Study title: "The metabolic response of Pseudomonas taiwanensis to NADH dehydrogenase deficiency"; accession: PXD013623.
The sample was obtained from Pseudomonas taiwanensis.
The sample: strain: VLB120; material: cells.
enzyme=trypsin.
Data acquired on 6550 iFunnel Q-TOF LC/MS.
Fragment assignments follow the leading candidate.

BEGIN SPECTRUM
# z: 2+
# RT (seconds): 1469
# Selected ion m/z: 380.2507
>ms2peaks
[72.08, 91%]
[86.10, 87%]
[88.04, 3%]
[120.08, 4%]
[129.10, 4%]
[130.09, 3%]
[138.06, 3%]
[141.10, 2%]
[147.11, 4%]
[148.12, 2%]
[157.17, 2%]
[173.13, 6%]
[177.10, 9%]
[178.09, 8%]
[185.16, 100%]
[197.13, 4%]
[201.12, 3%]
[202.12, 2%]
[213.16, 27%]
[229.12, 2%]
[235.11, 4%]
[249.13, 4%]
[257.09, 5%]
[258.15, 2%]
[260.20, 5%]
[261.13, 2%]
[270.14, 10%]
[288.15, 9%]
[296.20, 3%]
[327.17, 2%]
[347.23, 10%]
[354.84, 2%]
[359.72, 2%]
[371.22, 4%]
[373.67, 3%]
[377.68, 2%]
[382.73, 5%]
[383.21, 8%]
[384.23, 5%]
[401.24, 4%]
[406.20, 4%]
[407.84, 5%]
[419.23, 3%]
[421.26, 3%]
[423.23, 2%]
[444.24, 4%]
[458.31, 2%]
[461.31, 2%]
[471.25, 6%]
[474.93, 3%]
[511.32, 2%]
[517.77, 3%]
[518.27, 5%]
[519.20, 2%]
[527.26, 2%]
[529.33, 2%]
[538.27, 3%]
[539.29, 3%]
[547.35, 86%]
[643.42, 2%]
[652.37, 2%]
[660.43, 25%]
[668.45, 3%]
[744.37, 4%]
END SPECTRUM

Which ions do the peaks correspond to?
- 185.16: a2
- 72.08: V immonium
- 86.10: L/I immonium
- 547.35: y5
- 213.16: b2
- 660.43: y6
- 347.23: y3
- 270.14: int. SLS-H2O
- 288.15: int. SLS
- 173.13: int. IS-CO
- 260.20: y2
- 147.11: y1
- 401.24: int. ISLS
- 130.09: y1-NH3
- 201.12: int. IS
- 529.33: y5-H2O

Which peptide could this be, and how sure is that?
VISLSIK
Chance of being right: 0.85